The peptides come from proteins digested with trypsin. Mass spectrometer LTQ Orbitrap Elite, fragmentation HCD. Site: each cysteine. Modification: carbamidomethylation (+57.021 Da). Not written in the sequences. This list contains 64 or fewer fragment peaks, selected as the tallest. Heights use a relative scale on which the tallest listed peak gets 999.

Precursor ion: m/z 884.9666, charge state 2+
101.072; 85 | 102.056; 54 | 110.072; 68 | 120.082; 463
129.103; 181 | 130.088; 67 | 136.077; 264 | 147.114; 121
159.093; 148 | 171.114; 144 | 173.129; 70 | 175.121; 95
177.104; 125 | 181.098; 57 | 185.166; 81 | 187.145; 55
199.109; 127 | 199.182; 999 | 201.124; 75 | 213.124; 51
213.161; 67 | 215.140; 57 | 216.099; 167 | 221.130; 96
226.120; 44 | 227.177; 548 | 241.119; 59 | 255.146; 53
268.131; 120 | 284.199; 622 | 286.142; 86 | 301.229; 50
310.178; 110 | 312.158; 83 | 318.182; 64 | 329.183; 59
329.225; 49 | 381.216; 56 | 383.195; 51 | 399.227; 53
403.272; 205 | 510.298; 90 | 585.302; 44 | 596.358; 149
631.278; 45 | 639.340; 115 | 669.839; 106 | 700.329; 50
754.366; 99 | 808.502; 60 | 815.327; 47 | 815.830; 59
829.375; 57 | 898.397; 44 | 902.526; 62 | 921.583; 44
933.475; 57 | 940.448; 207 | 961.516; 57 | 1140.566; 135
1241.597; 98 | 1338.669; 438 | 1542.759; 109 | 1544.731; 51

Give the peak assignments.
[(102.056, "imm E"), (120.082, "imm F"), (129.103, "y1-H2O"), (130.088, "y1-NH3"), (136.077, "imm Y"), (147.114, "y1"), (159.093, "imm W"), (171.114, "int. IG"), (173.129, "int. SI-CO"), (181.098, "int. PT-H2O"), (199.109, "int. PT"), (199.182, "a2"), (201.124, "int. SI"), (227.177, "b2"), (268.131, "int. PTS-H2O"), (284.199, "b3"), (286.142, "int. PTS"), (310.178, "y2"), (318.182, "int. IGF"), (399.227, "int. PTSI"), (510.298, "y4"), (639.340, "y5"), (669.839, "y11++"), (754.366, "y6"), (940.448, "y7"), (1140.566, "y9"), (1338.669, "y11"), (1542.759, "y13")]

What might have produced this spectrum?
LIGFPTSIWDESLYK
Probability correct: 99%

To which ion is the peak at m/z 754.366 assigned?
m/z 754.366, ion y6, the last 6 residues (DESLYK), charge 1+.

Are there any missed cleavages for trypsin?
Missed cleavages: none.